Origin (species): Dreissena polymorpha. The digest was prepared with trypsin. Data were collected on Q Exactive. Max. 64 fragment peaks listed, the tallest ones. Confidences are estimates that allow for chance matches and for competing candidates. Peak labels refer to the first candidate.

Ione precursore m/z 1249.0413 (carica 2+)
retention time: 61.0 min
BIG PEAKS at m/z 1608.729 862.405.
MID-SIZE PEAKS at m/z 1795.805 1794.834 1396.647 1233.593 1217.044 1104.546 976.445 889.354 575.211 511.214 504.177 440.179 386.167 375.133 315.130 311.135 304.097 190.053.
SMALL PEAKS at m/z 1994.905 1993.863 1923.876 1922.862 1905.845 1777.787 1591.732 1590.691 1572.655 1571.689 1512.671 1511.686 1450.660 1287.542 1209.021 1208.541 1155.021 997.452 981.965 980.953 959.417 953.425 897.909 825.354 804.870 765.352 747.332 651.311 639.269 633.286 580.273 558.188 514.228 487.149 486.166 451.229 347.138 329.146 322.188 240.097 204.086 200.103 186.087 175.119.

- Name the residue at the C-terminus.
  R (arginine).

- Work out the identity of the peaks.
  175.12 -> y(1); 322.19 -> y(2); 451.23 -> y(3); 580.27 -> y(4); 651.31 -> y(5); 765.35 -> y(6); 862.41 -> y(7); 976.45 -> y(8); 1104.55 -> y(9); 1233.59 -> y(10); 1396.65 -> y(11); 1511.69 -> y(12); 1608.73 -> y(13); 804.87 -> y(13)++; 897.91 -> y(14)++; 1922.86 -> y(15); 997.45 -> y(16)++; 190.05 -> b(1); 304.10 -> b(2); 375.13 -> b(3); 504.18 -> b(4); 575.21 -> b(5); 889.35 -> b(7); 959.42 -> b(16)++; 1777.79 -> y(14)-NH3; 1905.85 -> y(15)-NH3; 953.43 -> y(15)-NH3++; 240.10 -> b(2)-CH4SO; 311.14 -> b(3)-CH4SO; 440.18 -> b(4)-CH4SO; 486.17 -> b(4)-H2O; 487.15 -> b(4)-NH3; 511.21 -> b(5)-CH4SO; 558.19 -> b(5)-NH3; 825.35 -> b(7)-CH4SO; 347.14 -> a(3); 1217.04 -> prec-CH4SO++; 186.09 -> int NA; 200.10 -> int AQ; 315.13 -> int NAE; 329.15 -> int EAQ; 386.17 -> int NAEA; 633.29 -> int PDYEK; 747.33 -> int PDYEKN

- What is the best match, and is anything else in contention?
  [Acetyl]-M[Oxidation]NAEAQWPDYEKNPNAEEFR
Chance of being right: 0.99

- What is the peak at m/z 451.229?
  It is y(3) at m/z 451.229: the last 3 residues (EFR), charge 1+.

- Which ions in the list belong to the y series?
  y1, y2, y3, y4, y5, y6, y7, y8, y9, y10, y11, y12, y13, y14, y15 and y16.

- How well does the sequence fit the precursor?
  theoretical_mz=1249.0399; error=+1.1 ppm.

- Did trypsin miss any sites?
  The missed-cleavage count is 1, with no cut after K12.